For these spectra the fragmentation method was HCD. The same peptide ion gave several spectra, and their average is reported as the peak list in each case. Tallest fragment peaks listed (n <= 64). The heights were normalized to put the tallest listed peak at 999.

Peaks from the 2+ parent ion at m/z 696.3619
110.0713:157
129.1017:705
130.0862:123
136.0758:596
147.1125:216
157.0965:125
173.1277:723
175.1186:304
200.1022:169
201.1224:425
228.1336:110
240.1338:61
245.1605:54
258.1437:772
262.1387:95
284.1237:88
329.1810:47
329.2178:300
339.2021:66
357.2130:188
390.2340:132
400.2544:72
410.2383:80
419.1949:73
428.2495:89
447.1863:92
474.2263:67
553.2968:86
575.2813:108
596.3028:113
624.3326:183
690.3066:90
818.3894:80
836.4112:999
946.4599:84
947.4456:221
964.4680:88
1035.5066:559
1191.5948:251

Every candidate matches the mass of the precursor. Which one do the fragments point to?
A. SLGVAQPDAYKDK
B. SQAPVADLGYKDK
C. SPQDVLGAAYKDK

Candidate A: SLGVAQPDAYKDK. For the b and y ions, the match counts are 14 for A, 4 for B and 5 for C.

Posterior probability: 99%
Fragment matches: y1 147.1125, y2 262.1387, y3 390.2340, y4 553.2968, y5 624.3326, y7 836.4112, y8 964.4680, y9 1035.5066, y11 1191.5948, y11^2 596.3028, b2 201.1224, b3 258.1437, b4 357.2130, b5 428.2495, y1-18 129.1017, y1-17 130.0862, y8-18 946.4599, y8-17 947.4456, y8-17^2 474.2263, b3-18 240.1338, b4-18 339.2021, b5-18 410.2383, a2 173.1277, a4 329.2178, a5 400.2544, internal GV 157.0965, internal AQ 200.1022, internal GVA 228.1336, internal PDA 284.1237, internal PDAY 447.1863, internal PDAYK 575.2813, internal PDAYKD 690.3066, imm(Y) 136.0758